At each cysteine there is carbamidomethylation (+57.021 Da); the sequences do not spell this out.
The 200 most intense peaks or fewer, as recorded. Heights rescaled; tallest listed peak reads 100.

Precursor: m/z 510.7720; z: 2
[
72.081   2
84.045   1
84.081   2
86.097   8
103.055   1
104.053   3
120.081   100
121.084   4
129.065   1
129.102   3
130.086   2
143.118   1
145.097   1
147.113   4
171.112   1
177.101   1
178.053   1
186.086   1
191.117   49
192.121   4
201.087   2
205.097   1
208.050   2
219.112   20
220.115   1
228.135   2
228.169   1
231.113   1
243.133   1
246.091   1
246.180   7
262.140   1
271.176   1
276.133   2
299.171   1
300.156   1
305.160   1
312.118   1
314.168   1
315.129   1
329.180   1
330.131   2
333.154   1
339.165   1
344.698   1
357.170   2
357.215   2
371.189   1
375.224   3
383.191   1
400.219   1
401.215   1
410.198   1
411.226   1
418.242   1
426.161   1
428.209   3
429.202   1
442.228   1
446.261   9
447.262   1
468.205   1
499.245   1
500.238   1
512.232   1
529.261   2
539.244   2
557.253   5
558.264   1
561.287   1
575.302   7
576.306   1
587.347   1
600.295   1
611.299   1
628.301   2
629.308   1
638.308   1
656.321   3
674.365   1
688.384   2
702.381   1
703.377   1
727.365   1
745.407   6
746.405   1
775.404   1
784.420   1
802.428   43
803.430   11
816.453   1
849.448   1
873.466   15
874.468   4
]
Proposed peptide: FAGGLEAEVK 0.99
Chemical formula: C46H73N11O15 | Precursor mass error: +0.7 ppm | Explained intensity: 87% | Cleavages seen: 9 of 9 | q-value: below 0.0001 | Protein: ThiS/MoaD family protein (RAM_39625, A0A9R0P4U8) | Organism: Amycolatopsis mediterranei | Precursor neutral mass: 1019.529 Da | Order not fixed by the main ion series: none
Marked peaks: 72.081 is immonium V; 84.045 is immonium E-18; 84.081 is immonium K-17; 86.097 is immonium L/I; 120.081 is immonium F; 121.084 is immonium F 13C; 129.065 is internal AG; 129.102 is y1-18; 130.086 is y1-17; 143.118 is internal GL-28; 147.113 is y1; 171.112 is internal GL; 186.086 is internal AGG; 191.117 is a2; 192.121 is a2 13C; 201.087 is internal EA; 219.112 is b2; 220.115 is b2 13C; 228.135 is internal GGL; 228.169 is y2-18; 243.133 is internal LE; 246.180 is y2; 276.133 is b3; 299.171 is internal AGGL; 300.156 is internal GLE; 305.160 is a4; 312.118 is internal EAE-18; 314.168 is internal LEA; 330.131 is internal EAE; 333.154 is b4; 344.698 is y6^2; 357.215 is y3-18; 371.189 is internal GLEA; 375.224 is y3; 446.261 is y4; 447.262 is y4 13C; 575.302 is y5; 576.306 is y5 13C; 628.301 is b7-18; 629.308 is b7-18 13C; 688.384 is y6; 745.407 is y7; 746.405 is y7 13C; 784.420 is y8-18; 802.428 is y8; 803.430 is y8 13C; 873.466 is y9; 874.468 is y9 13C

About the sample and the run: The biological source of the sample is Amycolatopsis mediterranei S699. Sample details: material: cells. enzyme=trypsin. Run on Q Exactive.